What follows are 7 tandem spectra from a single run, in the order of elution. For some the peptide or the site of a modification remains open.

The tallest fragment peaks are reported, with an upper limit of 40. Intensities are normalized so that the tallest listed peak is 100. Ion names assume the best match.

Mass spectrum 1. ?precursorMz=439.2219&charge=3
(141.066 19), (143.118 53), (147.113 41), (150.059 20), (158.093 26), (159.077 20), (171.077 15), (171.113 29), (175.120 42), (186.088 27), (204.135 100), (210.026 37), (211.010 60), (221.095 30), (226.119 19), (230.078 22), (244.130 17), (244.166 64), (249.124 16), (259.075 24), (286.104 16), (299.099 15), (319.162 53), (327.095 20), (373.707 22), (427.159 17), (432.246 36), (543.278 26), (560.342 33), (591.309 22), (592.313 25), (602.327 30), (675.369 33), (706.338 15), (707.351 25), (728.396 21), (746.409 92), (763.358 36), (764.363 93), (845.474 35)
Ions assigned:
- 147.113: y1
- 171.077: b2
- 204.135: y2
- 286.104: b3
- 299.099: S(-h2o)DN internal
- 319.162: y3
- 373.707: y7 2+
- 432.246: y4
- 560.342: y5
- 675.369: y6
- 728.396: y7-H2O
- 746.409: y7
- 845.474: y8
Best hit: TS(-h2o)DNAVADKIDGK
Assignment confidence: 40%
Other contenders: T(-h2o)SDNAVADKIDGK (35%); TSD(-h2o)NAVADKIDGK (15%)
From protein: Flagellar associated protein (CHLRE_02g081050v5, A0A2K3E0J7)

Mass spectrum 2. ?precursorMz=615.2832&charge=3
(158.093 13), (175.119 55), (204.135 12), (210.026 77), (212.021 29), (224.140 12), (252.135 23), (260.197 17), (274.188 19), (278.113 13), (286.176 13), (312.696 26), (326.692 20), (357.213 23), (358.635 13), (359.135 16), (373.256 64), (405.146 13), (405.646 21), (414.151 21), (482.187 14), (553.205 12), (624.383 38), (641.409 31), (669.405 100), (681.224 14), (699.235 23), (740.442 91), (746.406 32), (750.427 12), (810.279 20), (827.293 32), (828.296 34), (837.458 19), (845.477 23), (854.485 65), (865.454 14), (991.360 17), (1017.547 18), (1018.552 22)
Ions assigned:
- 158.093: y1-NH3
- 175.119: y1
- 274.188: y2
- 278.113: YN internal
- 326.692: y6-NH3 2+
- 373.256: y3
- 405.146: b7-H2O 2+
- 414.151: b7 2+
- 669.405: y6
- 681.224: b6-H2O
- 699.235: b6
- 740.442: y7
- 827.293: b7
- 837.458: y8-NH3
- 854.485: y8
- 1017.547: y9
- 1018.552: y9 13C
Best hit: C(cam)PC(cam)HGSQYNAE(-h2o)GKVVR
Assignment confidence: 60%
Other contenders: other (40%)

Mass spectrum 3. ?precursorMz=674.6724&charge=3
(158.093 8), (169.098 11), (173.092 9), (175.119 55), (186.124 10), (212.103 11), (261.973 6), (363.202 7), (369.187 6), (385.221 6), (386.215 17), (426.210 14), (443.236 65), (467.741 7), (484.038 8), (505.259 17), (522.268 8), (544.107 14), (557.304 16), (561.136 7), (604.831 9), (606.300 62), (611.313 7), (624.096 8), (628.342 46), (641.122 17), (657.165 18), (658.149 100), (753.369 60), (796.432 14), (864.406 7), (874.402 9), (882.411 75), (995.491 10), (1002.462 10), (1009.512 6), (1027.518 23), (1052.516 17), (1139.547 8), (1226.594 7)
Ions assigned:
- 158.093: y1-NH3
- 169.098: AP internal
- 173.092: b2
- 175.119: y1
- 212.103: PN internal
- 363.202: b7 2+
- 369.187: y3-NH3
- 385.221: AK(cam)Q internal
- 386.215: y3
- 426.210: y4-NH3
- 443.236: y4
- 505.259: b11-H2O 2+
- 557.304: b5
- 606.300: y5
- 611.313: b6-NH3
- 628.342: b6
- 753.369: y6
- 796.432: b8
- 864.406: y7-H2O
- 882.411: y7
- 995.491: y8
- 1009.512: b11-H2O
- 1027.518: b11
- 1052.516: y9
- 1139.547: y10
Best hit: TAAK(cam)QAPASSGIEFYGPNR
Assignment confidence: 70%
Other contenders: other (30%)

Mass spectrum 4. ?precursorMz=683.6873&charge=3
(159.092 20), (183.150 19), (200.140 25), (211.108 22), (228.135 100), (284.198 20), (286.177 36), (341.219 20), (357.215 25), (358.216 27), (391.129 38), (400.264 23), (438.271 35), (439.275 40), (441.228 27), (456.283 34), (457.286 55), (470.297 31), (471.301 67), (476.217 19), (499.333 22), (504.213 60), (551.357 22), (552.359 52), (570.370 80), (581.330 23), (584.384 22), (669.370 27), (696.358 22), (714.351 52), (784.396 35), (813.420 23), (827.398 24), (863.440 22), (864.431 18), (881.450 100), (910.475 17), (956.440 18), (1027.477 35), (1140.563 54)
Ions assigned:
- 341.219: IVQ internal
- 391.129: b3
- 438.271: PIVQ internal
- 441.228: y8 2+
- 476.217: a4
- 504.213: b4
- 551.357: PIVQL internal
- 669.370: y6
- 714.351: b6
- 784.396: y7
- 813.420: b7
- 863.440: y8-H2O
- 864.431: y8-NH3
- 881.450: y8
Best hit: M(ox)QDIPIVQLNPN(deam)GTLNHK
Assignment confidence: 50%
Other contenders: other (50%)

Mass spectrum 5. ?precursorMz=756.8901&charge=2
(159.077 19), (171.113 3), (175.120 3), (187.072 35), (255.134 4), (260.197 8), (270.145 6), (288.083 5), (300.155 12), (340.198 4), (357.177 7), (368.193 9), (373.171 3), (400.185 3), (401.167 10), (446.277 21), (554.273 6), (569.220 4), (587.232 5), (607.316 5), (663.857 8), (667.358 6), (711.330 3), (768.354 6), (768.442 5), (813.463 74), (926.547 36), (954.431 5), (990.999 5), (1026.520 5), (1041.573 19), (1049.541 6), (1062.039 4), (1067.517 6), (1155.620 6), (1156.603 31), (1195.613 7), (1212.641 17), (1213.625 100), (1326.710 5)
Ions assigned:
- 159.077: a2
- 171.113: LG internal
- 187.072: b2
- 260.197: y2
- 300.155: b3
- 357.177: b4
- 446.277: y3
- 569.220: b6
- 607.316: y11 2+
- 663.857: y12 2+
- 813.463: y7-H2O
- 926.547: y8-H2O
- 1041.573: y9-H2O
- 1156.603: y10
- 1195.613: y11-H2O
- 1213.625: y11
- 1326.710: y12
Best hit: DALGN(-nh3)DIKAGEWLK
Assignment confidence: 35%
Other contenders: other (65%)

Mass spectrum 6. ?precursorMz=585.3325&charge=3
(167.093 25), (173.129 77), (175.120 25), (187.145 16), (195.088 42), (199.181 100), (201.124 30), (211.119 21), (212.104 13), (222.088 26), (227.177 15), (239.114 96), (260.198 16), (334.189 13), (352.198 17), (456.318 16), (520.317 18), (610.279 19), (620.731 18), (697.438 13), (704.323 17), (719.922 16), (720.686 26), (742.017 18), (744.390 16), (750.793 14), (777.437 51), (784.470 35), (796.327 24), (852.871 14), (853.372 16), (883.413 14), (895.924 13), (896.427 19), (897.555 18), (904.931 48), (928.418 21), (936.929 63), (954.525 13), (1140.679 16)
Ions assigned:
- 173.129: a2
- 175.120: y1
- 201.124: b2
- 697.438: y6
- 719.922: y13 2+
- 777.437: y14 2+
- 784.470: y7
- 897.555: y8
- 1140.679: y10
Best hit: SLDAQVDKISAE(-h2o)VLKR
Assignment confidence: 35%
Other contenders: other (65%)

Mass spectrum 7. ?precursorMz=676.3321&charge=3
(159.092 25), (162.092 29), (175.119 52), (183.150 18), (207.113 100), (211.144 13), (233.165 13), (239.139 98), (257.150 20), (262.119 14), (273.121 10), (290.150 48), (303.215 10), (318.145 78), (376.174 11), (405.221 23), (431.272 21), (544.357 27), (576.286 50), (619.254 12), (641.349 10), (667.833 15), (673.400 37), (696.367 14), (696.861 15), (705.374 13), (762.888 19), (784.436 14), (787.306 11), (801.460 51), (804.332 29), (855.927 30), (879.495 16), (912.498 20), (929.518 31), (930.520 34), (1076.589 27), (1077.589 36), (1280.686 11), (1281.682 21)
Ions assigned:
- 159.092: W immonium
- 162.092: a1
- 175.119: y1
- 290.150: a2
- 303.215: y2
- 318.145: b2
- 431.272: y3
- 544.357: y4
- 619.254: b4
- 673.400: y5
- 784.436: y6-NH3
- 787.306: b6-NH3
- 801.460: y6
- 804.332: b6
- 912.498: y7-NH3
- 929.518: y7
- 930.520: y7 13C
- 1076.589: y8
- 1280.686: y10
Best hit: (+26)-YQWDQGFFQQEIQKR
Assignment confidence: 90%
Precursor error: +2.3 ppm
From protein: Photosystem II CP47 reaction center protein (psbB, P37255)

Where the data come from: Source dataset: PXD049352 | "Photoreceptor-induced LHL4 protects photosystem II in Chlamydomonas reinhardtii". Sample from Chlamydomonas reinhardtii. Mildly lysed cells crosslinked with DMTMM, thylakoids purified and separated by BN-PAGE; LHL4 bands excised, re-crosslinked, in-gel digested; 180 min LC gradient, Orbitrap Exploris 480, stepped HCD, charge 3-8. The proteins had been digested by trypsin. Acquisition was done on Orbitrap Exploris 480.